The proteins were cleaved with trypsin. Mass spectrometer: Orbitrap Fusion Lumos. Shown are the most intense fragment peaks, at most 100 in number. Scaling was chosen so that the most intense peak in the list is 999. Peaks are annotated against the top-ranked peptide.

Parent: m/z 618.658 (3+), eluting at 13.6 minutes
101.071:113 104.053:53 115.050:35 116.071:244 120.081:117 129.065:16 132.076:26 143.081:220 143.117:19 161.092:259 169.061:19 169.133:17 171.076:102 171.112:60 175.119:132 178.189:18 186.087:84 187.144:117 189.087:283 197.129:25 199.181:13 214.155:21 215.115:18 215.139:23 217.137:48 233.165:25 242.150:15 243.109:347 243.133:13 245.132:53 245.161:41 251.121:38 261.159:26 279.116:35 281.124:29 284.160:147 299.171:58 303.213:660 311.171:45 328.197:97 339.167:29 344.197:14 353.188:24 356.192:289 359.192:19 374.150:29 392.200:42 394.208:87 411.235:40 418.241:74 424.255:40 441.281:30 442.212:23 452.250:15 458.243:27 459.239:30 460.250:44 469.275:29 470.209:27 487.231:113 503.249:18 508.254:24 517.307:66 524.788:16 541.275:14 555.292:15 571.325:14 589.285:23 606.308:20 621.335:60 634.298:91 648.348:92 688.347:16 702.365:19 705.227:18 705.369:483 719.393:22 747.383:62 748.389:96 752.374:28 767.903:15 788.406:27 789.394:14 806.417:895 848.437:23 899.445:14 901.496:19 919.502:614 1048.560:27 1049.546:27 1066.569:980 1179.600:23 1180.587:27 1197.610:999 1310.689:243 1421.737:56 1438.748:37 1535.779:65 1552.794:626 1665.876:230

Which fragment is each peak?
y(1) (175.119); y(2) (303.213); y(3) (418.241); y(4) (517.307); y(5) (648.348); y(6) (705.369); y(6)²⁺ (353.188); y(7) (806.417); y(8) (919.502); y(8)²⁺ (460.250); y(9) (1066.569); y(10) (1197.610); y(11) (1310.689); y(12) (1438.748); y(13)²⁺ (748.389); y(14) (1552.794); y(15) (1665.876); b(2) (189.087); b(4) (359.192); y(6)-NH3 (688.347); y(7)-NH3 (789.394); y(8)-H2O (901.496); y(9)-NH3 (1049.546); y(9)-H2O²⁺ (524.788); y(10)-H2O (1179.600); y(10)-NH3 (1180.587); y(12)-NH3 (1421.737); y(14)-NH3 (1535.779); y(14)-H2O²⁺ (767.903); b(2)-H2O (171.076); b(3)-H2O (284.160); a(2) (161.092); int. GG (115.050); int. IG-CO (143.117); int. IG (171.112); int. GQ (186.087); int. TI-CO (187.144); int. TI-H2O (197.129); int. QI-CO (214.155); int. TI (215.139); int. IM-CO (217.137); int. FL-CO (233.165); int. QI (242.150); int. GGQ (243.109); int. IM (245.132); int. MF-CO (251.121); int. FL (261.159); int. MF (279.116); int. GQI (299.171); int. IGGQ (356.192); int. IMF (392.200); imm Q (101.071); imm M (104.053); imm F (120.081)

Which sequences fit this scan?
  STIGGQIMFLTGMVDKR, 0.99

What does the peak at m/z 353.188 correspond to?
At m/z 353.188 the ion is y(6)²⁺, which denotes the last 6 residues (GMVDKR), charge 2+.

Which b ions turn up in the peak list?
b2 and b4.